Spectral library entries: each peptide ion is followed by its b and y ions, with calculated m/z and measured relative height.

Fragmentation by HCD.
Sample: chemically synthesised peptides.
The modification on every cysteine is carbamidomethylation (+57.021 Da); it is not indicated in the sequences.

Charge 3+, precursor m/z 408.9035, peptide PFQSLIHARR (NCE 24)
<175.119, 6.04> [y1]
<245.128, 10.14> [b2]
<270.162, 1.39> [y4^2]
<326.704, 2.73> [y5^2]
<373.187, 3.40> [b3]
<383.246, 0.97> [y6^2]
<402.257, 1.01> [y3]
<426.762, 19.96> [y7^2]
<490.791, 88.33> [y8^2]
<525.796, 0.99> [b9^2]
<539.316, 0.98> [y4]
<564.325, 100.00> [y9^2]

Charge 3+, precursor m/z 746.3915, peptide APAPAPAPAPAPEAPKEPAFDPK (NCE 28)
<147.113, 6.18> [y1]
<169.097, 31.96> [b2]
<240.134, 36.67> [b3]
<244.166, 57.47> [y2]
<337.187, 20.54> [b4]
<408.224, 23.30> [b5]
<505.277, 5.02> [b6]
<550.293, 3.10> [y10^2]
<576.314, 10.49> [b7]
<663.340, 6.87> [y12^2]
<674.351, 4.98> [y6]
<744.404, 7.76> [b9]
<747.385, 100.00> [y14^2]
<782.904, 3.70> [y15^2]
<831.430, 23.19> [y16^2]
<866.949, 5.00> [y17^2]
<915.475, 32.67> [y18^2]
<997.505, 18.31> [b21^2]
<999.520, 26.51> [y20^2]
<1028.541, 6.79> [y9]
<1035.039, 5.14> [y21^2]
<1306.679, 3.38> [b15]
<1325.674, 4.76> [y12]

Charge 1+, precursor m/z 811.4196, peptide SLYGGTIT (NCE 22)
<201.123, 4.29> [b2]
<233.150, 4.98> [y2]
<334.197, 4.67> [y3]
<364.187, 8.02> [b3]
<391.219, 8.02> [y4]
<421.208, 10.84> [b4]
<448.240, 30.32> [y5]
<478.230, 18.13> [b5]
<579.277, 91.26> [b6]
<611.304, 71.09> [y6]
<692.361, 100.00> [b7]
<724.388, 1.42> [y7]

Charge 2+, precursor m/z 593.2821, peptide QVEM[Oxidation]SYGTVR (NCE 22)
<175.119, 24.63> [y1]
<228.134, 52.64> [b2]
<274.187, 22.47> [y2]
<357.177, 11.14> [b3]
<375.235, 14.99> [y3]
<415.197, 31.08> [y7^2]
<432.257, 100.00> [y4]
<479.719, 54.54> [y8^2]
<504.212, 5.81> [b4]
<529.253, 8.45> [y9^2]
<591.244, 3.49> [b5]
<595.320, 57.28> [y5]
<682.352, 90.28> [y6]
<754.308, 2.48> [b6]
<829.387, 36.50> [y7]
<912.377, 1.52> [b8]
<958.430, 91.80> [y8]
<1011.445, 1.27> [b9]
<1057.498, 4.92> [y9]

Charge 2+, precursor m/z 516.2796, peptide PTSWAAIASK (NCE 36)
<147.113, 34.18> [y1]
<199.108, 67.19> [b2]
<234.145, 72.66> [y2]
<286.140, 19.71> [b3]
<305.182, 100.00> [y3]
<373.713, 1.09> [y7^2]
<418.266, 57.86> [y4]
<472.219, 9.52> [b4]
<489.303, 56.01> [y5]
<543.256, 10.00> [b5]
<560.340, 75.98> [y6]
<614.293, 26.29> [b6]
<727.377, 4.75> [b7]
<746.420, 45.75> [y7]
<833.452, 93.60> [y8]
<934.499, 71.48> [y9]

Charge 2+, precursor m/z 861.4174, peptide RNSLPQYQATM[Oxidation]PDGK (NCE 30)
<147.113, 3.06> [y1]
<204.134, 60.30> [y2]
<319.161, 3.64> [y3]
<358.183, 2.74> [b3]
<416.214, 100.00> [y4]
<471.267, 57.47> [b4]
<529.773, 2.84> [b9^2]
<563.249, 10.36> [y5]
<580.296, 2.69> [b10^2]
<664.297, 8.37> [y6]
<696.379, 15.91> [b6]
<735.334, 10.92> [y7]
<859.442, 20.02> [b7]
<987.501, 20.01> [b8]
<1026.456, 3.06> [y9]
<1058.538, 25.00> [b9]
<1159.585, 24.17> [b10]
<1251.567, 14.32> [y11]
<1306.621, 45.31> [b11]
<1518.701, 11.94> [b13]

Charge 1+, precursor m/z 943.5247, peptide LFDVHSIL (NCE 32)
<245.186, 6.46> [y2]
<261.160, 16.31> [b2]
<376.187, 100.00> [b3]
<469.277, 69.43> [y4]
<475.255, 12.30> [b4]
<612.314, 58.30> [b5]
<683.372, 7.12> [y6]
<699.346, 78.52> [b6]
<812.430, 16.70> [b7]

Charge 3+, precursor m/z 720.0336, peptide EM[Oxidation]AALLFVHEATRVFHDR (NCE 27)
<175.119, 37.74> [y1]
<277.085, 15.32> [b2]
<348.122, 11.35> [b3]
<419.159, 8.04> [b4]
<634.318, 12.26> [y10^2]
<683.852, 30.54> [y11^2]
<757.387, 75.54> [y12^2]
<813.929, 100.00> [y13^2]
<870.471, 79.54> [y14^2]
<905.989, 41.75> [y15^2]
<941.508, 91.60> [y16^2]

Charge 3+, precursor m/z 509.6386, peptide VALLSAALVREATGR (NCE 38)
<171.113, 40.09> [b2]
<175.119, 12.49> [y1]
<232.140, 2.52> [y2]
<284.197, 12.47> [b3]
<333.188, 2.54> [y3]
<345.188, 0.95> [y6^2]
<394.722, 2.63> [y7^2]
<404.225, 9.96> [y4]
<451.264, 3.80> [y8^2]
<486.783, 8.86> [y9^2]
<522.301, 16.72> [y10^2]
<533.268, 8.76> [y5]
<555.350, 0.20> [b6]
<565.817, 100.00> [y11^2]
<622.359, 76.66> [y12^2]
<678.902, 57.71> [y13^2]
<689.369, 1.01> [y6]
<714.420, 35.50> [y14^2]
<788.437, 0.65> [y7]
<901.521, 0.73> [y8]
<972.559, 0.69> [y9]
<1043.596, 0.68> [y10]
<1130.628, 0.85> [y11]

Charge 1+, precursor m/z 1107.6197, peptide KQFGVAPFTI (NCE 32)
<233.150, 17.98> [y2]
<461.251, 16.54> [b4]
<477.271, 50.15> [y4]
<548.308, 28.00> [y5]
<560.319, 49.54> [b5]
<631.356, 100.00> [b6]
<976.525, 16.53> [b9]

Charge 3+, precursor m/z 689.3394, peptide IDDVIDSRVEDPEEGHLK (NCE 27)
<147.113, 3.85> [y1]
<229.118, 26.29> [b2]
<344.145, 31.23> [b3]
<405.211, 16.71> [y7^2]
<443.214, 14.94> [b4]
<454.277, 2.15> [y4]
<629.302, 2.10> [b11^2]
<671.325, 10.09> [b6]
<698.347, 25.88> [y12^2]
<755.860, 44.34> [y13^2]
<809.415, 25.15> [y7]
<812.402, 100.00> [y14^2]
<861.936, 24.58> [y15^2]
<914.458, 3.38> [b8]
<919.450, 88.96> [y16^2]
<924.442, 3.71> [y8]
<976.963, 76.66> [y17^2]

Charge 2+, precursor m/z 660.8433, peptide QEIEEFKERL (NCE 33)
<132.102, 3.67> [y1]
<258.108, 35.33> [b2]
<288.203, 17.48> [y2]
<346.708, 2.80> [y5^2]
<371.193, 9.03> [b3]
<411.229, 4.19> [y6^2]
<417.246, 19.70> [y3]
<475.751, 16.60> [y7^2]
<500.235, 1.78> [b4]
<532.293, 13.27> [y8^2]
<545.341, 30.62> [y4]
<595.296, 32.52> [b9^2]
<596.814, 4.16> [y9^2]
<692.409, 59.91> [y5]
<821.452, 59.47> [y6]
<950.494, 100.00> [y7]
<1063.578, 76.71> [y8]
<1192.621, 12.22> [y9]

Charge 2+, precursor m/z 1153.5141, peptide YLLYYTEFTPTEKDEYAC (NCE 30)
<179.048, 47.07> [y1]
<250.086, 29.13> [y2]
<277.155, 100.00> [b2]
<390.239, 57.52> [b3]
<413.149, 5.07> [y3]
<553.302, 13.83> [b4]
<716.365, 3.47> [b5]
<785.313, 13.42> [y6]
<817.413, 4.24> [b6]
<914.356, 4.16> [y7]
<946.456, 2.57> [b7]
<947.443, 2.99> [b15^2]
<1015.404, 2.23> [y8]
<1064.494, 1.00> [b17^2]
<1093.524, 2.37> [b8]
<1112.456, 49.88> [y9]
<1194.572, 2.44> [b9]
<1213.504, 19.42> [y10]
<1360.573, 10.12> [y11]
<1489.615, 5.39> [y12]
<1590.663, 9.45> [y13]
<1753.726, 5.40> [y14]
<1893.879, 1.53> [b15]
<1916.789, 1.11> [y15]

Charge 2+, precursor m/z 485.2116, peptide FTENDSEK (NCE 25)
<147.113, 6.01> [y1]
<249.123, 43.53> [b2]
<276.155, 0.96> [y2]
<363.187, 6.18> [y3]
<411.677, 10.73> [y7^2]
<478.214, 5.14> [y4]
<592.257, 18.54> [y5]
<721.300, 100.00> [y6]
<822.348, 58.20> [y7]